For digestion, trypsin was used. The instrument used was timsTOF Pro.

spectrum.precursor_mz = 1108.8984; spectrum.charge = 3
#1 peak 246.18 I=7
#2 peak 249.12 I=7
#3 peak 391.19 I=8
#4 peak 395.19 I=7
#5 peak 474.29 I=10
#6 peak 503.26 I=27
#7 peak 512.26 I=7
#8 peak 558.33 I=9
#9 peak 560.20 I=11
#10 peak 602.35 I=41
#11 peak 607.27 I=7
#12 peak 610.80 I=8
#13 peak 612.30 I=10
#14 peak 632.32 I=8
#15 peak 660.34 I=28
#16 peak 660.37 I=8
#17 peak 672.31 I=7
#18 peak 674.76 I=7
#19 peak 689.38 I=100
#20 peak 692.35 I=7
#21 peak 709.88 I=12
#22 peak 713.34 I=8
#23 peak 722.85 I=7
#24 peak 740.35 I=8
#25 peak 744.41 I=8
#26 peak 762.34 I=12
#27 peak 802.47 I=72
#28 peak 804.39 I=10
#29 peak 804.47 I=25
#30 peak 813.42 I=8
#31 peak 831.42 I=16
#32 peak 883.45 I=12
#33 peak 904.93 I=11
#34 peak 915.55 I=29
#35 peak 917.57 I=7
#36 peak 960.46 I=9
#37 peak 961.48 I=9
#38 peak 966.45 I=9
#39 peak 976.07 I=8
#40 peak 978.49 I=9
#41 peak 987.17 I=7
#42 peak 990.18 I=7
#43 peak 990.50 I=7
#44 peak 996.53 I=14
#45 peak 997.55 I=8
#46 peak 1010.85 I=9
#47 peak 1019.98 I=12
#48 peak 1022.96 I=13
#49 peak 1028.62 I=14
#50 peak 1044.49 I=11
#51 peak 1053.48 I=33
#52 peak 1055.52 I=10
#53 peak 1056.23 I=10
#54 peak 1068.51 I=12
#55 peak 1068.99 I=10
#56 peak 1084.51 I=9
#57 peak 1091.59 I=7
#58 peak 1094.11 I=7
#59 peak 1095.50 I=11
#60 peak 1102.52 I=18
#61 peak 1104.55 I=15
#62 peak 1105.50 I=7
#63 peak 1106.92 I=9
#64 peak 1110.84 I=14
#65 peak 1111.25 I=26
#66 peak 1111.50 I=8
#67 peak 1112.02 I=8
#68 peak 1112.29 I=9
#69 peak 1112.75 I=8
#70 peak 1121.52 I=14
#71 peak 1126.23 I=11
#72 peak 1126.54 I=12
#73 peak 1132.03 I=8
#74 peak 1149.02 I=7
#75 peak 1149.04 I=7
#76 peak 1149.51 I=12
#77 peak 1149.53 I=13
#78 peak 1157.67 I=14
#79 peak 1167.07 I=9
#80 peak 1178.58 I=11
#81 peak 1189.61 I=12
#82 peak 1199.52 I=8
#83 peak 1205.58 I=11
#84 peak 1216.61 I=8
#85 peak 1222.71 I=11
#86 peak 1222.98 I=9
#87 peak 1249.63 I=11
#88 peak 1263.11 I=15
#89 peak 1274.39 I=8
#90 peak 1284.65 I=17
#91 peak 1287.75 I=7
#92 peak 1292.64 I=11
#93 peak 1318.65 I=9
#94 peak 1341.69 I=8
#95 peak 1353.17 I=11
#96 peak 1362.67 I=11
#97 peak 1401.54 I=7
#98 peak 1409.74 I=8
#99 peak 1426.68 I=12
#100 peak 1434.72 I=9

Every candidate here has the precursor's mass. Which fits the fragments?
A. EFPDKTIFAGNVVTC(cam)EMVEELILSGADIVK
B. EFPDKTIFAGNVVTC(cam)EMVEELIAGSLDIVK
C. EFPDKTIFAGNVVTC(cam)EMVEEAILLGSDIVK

A; EFPDKTIFAGNVVTC(cam)EMVEELILSGADIVK. The counts of b and y ions that match are 19 for A, 16 for B and 13 for C.

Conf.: very strong
Fragment ions:
| m/z | ion |
|---|---|
| 246.18 | y2 |
| 249.12 | a2 |
| 474.29 | y4 |
| 602.35 | y6 |
| 610.80 | b11²⁺ |
| 660.34 | b12²⁺ |
| 689.38 | y7 |
| 709.88 | b13²⁺ |
| 802.47 | y8 |
| 813.42 | b7-H2O |
| 831.42 | b7 |
| 904.93 | b16²⁺ |
| 915.55 | y9 |
| 960.46 | b8-H2O |
| 961.48 | b8-NH3 |
| 978.49 | b8 |
| 1019.98 | b18²⁺ |
| 1028.62 | y10 |
| 1084.51 | b19²⁺ |
| 1149.02 | b20²⁺ |
| 1149.53 | b20²⁺ 13C |
| 1157.67 | y11 |
| 1205.58 | b21²⁺ |
| 1318.65 | b23²⁺ |
| 1353.17 | b24-H2O²⁺ |
| 1409.74 | y26-H2O²⁺ |